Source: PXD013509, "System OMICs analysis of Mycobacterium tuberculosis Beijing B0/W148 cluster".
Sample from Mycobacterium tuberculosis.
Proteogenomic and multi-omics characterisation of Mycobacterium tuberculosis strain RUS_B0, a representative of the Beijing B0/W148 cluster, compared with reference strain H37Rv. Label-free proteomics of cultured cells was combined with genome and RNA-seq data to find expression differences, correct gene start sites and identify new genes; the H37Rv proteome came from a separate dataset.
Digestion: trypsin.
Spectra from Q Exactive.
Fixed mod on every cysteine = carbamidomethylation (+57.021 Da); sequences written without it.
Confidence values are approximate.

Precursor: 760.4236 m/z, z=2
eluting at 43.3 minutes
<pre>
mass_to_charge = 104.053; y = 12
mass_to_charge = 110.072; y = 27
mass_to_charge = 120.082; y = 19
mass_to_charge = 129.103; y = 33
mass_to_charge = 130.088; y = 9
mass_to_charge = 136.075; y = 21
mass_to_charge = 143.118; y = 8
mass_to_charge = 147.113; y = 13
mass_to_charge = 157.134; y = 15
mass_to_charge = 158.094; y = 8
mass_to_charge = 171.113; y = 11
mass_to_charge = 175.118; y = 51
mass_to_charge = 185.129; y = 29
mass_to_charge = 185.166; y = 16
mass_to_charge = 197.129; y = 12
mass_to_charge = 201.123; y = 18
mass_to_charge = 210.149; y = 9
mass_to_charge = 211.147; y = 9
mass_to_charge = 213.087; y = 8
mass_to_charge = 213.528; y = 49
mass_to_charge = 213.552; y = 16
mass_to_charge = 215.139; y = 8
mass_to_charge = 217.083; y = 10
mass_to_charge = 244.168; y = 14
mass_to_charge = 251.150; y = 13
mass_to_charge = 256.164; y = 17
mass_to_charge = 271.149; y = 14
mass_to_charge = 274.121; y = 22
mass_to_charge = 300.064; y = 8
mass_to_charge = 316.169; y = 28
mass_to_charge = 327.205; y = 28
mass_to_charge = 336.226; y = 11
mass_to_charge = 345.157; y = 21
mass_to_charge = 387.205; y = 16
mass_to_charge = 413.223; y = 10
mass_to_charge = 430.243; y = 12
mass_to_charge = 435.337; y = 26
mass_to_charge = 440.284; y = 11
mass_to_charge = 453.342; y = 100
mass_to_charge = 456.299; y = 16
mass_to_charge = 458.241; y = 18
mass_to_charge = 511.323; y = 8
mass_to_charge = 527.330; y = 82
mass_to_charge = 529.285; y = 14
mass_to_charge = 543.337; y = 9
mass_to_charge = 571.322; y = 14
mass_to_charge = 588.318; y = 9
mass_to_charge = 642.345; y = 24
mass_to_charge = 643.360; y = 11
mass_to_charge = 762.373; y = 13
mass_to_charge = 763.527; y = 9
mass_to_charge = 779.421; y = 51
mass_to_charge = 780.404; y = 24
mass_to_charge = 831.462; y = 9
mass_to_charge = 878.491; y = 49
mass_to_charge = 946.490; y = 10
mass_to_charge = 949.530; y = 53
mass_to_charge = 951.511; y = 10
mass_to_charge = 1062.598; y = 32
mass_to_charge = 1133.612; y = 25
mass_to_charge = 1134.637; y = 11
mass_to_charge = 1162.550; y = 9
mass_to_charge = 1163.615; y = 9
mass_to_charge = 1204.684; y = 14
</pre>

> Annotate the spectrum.
175.118 y1 +R
456.299 y4 +PAL
527.330 y5 +A
642.345 y6 +D
779.421 y7 +H
949.530 y9 +AV
1062.598 y10 +L
1204.684 y12 +AA
185.129 b2 +LA
316.169 b3 +M
387.205 b4 +A
458.241 b5 +A
571.322 b6 +L
878.491 b9 +AVH
158.094 y1-NH3
157.134 a2
143.118 int AV-CO
171.113 int AV
256.164 int AAL
274.121 int AMA
327.205 int AALA
345.157 int AMAA
104.053 M immonium
110.072 H immonium

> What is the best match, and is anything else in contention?
LAMAALAVHDAPALR
Confidence: near certain

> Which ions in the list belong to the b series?
b2, b3, b4, b5, b6 and b9.

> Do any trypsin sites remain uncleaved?
None were missed.

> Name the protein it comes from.
Holliday junction branch migration complex subunit RuvA (ruvA, P9WGW3), residues 84 to 98.